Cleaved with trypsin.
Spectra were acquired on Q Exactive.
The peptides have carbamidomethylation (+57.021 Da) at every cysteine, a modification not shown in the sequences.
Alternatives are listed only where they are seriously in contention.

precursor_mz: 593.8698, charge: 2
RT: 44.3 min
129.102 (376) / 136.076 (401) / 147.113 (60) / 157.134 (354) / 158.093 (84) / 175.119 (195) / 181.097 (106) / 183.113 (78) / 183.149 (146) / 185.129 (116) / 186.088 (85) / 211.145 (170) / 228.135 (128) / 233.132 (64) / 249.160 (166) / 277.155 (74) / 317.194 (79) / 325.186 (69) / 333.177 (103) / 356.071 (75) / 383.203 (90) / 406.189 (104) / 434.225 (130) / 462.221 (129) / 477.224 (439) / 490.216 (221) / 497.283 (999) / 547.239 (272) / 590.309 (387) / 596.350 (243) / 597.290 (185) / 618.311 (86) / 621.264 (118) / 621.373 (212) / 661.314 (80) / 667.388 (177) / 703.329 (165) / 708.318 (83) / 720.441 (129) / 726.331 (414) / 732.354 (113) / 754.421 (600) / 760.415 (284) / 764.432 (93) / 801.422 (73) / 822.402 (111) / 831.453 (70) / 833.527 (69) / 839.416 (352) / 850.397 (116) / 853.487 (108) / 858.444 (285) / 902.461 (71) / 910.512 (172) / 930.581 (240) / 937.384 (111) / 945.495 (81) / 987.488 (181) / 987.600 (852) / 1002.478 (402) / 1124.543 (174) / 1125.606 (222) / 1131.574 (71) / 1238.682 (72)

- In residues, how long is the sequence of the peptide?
  Peptide length = 11 residues.

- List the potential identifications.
  1. AKGPLVYGLIR	99%

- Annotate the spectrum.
  - 136.076: Y immonium
- 158.093: y_1-NH3
- 175.119: y_1
- 183.113: b_2-NH3
- 621.373: y_5
- 720.441: y_6
- 833.527: y_7
- 930.581: y_8
- 987.600: y_9
Likely co-fragmented peptide: HGTGHGVGFVLSVHEGPQSISNR, 4+, precursor 593.80. Ions: b_5 490.216, b_6 547.239, b_8 703.329, y_7 801.422, b_9 850.397, y_8 858.444, y_9 987.488, y_10 1124.543